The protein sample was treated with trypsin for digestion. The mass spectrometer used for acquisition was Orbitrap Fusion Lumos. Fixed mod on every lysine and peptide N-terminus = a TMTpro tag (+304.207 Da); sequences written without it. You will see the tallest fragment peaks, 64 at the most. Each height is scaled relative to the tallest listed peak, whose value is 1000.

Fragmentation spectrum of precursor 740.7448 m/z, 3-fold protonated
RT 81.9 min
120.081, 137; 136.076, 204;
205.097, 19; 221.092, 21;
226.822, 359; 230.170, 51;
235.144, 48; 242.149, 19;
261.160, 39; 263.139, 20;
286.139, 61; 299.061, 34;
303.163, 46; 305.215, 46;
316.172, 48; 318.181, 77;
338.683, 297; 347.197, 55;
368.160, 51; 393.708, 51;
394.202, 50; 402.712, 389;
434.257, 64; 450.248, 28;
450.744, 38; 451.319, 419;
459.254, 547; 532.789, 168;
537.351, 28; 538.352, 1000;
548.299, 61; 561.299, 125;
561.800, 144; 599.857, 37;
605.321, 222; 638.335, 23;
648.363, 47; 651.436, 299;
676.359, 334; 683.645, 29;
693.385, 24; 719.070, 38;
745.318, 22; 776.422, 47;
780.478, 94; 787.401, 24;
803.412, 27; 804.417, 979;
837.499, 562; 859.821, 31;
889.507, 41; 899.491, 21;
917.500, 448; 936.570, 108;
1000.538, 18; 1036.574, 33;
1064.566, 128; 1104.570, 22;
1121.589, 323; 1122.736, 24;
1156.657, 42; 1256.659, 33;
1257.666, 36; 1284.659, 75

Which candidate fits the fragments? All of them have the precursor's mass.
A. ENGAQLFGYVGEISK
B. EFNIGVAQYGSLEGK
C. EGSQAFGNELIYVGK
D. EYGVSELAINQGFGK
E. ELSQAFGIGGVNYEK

ENGAQLFGYVGEISK, choice A. For the b and y ions, the match counts are 16 for A, 4 for B, 2 for C, 2 for D and 2 for E.

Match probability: 0.99
Peak identities:
y2	538.352
b5	804.417
y5	837.499
b6	917.500
y1	451.319
b4	676.359
b8	1121.589
y3	651.436
b3	605.321
Imm-Y	136.076
Imm-F	120.081
b7	1064.566
y6	936.570
y4	780.478
int. LFG	318.181
b9	1284.659
b1	434.257
b2	548.299
int. VGE	286.139
int. FGY	368.160
int. YV-CO	235.144
a5	776.422
a4	648.363
whole tag	305.215
y8	1156.657
a6	889.507
int. LF	261.160
a9 M+1	1257.666
a9	1256.659
a7	1036.574
b8-NH3	1104.570
b6-H2O	899.491
int. GY	221.092
int. YV	263.139
int. QL	242.149
int. FG	205.097